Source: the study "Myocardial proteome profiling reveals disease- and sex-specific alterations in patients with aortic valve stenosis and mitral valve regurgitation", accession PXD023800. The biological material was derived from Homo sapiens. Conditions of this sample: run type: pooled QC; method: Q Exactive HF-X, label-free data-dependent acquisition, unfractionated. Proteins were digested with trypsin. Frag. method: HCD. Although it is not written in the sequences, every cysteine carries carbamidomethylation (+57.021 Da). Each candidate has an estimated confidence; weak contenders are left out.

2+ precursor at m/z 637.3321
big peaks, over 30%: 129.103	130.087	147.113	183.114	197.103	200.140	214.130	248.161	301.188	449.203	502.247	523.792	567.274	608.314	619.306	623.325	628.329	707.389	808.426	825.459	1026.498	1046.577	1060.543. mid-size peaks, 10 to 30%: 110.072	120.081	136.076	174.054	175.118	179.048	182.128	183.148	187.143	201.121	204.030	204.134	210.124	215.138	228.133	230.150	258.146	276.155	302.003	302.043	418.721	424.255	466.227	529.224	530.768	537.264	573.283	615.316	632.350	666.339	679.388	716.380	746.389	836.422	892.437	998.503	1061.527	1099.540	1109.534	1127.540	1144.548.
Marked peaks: y1 at 147.113, y2 at 248.161, y3 at 466.227, y4 at 567.274, y5 at 666.339, y7 at 892.437, y9 at 1060.543, y9++ at 530.768, b2 at 214.130, b6 at 608.314, b7 at 707.389, b8 at 808.426, b9 at 1026.498, b10 at 1127.540, y1-H2O at 129.103, y1-NH3 at 130.087, y2-H2O at 230.150, y3-NH3 at 449.203, b2-NH3 at 197.103, b10-H2O at 1109.534, a7 at 679.388, a9 at 998.503, p-H2O++ at 628.329
Assignment: GRPAPEVTW(+31.99)TK, 0.90
Modifications: dioxidation on W9
Elemental formula: C56H88N16O18
Monoisotopic mass: 1272.6462 Da
Error: +2.7 ppm
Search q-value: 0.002
Taxon: Homo sapiens
Residues the ladder does not order: G1-R2, P3-A4, P5-E6